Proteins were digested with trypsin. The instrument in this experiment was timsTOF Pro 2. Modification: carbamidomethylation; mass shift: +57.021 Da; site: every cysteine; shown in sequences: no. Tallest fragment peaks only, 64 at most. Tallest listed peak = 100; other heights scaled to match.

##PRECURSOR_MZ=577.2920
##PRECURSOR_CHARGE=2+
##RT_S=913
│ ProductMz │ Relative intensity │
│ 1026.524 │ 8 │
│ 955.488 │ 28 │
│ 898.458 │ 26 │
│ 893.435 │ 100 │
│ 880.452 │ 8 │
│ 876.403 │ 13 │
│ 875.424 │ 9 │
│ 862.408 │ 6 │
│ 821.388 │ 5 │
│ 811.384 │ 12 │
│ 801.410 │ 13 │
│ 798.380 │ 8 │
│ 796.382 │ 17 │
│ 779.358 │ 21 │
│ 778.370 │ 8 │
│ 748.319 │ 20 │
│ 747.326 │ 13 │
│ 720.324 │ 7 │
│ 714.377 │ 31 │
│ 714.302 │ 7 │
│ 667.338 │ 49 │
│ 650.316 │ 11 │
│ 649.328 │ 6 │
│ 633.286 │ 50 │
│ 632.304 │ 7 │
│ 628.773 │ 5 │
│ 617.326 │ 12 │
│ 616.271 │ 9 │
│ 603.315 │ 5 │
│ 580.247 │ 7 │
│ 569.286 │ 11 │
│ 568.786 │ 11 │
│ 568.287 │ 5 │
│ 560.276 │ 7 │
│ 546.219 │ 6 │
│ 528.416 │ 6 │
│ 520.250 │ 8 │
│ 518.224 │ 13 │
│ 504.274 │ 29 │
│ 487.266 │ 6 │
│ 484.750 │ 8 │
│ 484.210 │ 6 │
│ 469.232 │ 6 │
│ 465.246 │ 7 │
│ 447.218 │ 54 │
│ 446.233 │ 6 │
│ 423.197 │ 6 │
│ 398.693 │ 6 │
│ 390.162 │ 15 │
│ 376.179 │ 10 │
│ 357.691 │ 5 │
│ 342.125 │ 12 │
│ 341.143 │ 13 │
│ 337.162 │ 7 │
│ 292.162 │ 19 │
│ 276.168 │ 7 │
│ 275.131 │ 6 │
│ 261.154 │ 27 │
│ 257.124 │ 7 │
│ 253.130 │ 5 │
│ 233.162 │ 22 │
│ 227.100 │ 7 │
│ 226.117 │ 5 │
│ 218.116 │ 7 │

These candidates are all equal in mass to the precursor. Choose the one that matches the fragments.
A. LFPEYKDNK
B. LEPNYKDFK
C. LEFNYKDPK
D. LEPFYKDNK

A fits best.

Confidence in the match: confident, 99%
Marked peaks: internal-PE = 227.100; a2 = 233.162; y2 = 261.154; internal-YK = 292.162; y3 = 376.179; internal-PEY = 390.162; y6^2 = 398.693; b7^2 = 447.218; y4 = 504.274; precursor-H2O^2 = 568.287; precursor-NH3^2 = 568.786; precursor-NH3^2 iso1 = 569.286; b5-H2O = 632.304; internal-PEYKD = 633.286; y5-H2O = 649.328; b5 = 650.316; y5 = 667.338; internal-PEYKDN = 747.326; y6-H2O = 778.370; y6-NH3 = 779.358; y6 = 796.382; b7-H2O = 875.424; b7-NH3 = 876.403; b7 = 893.435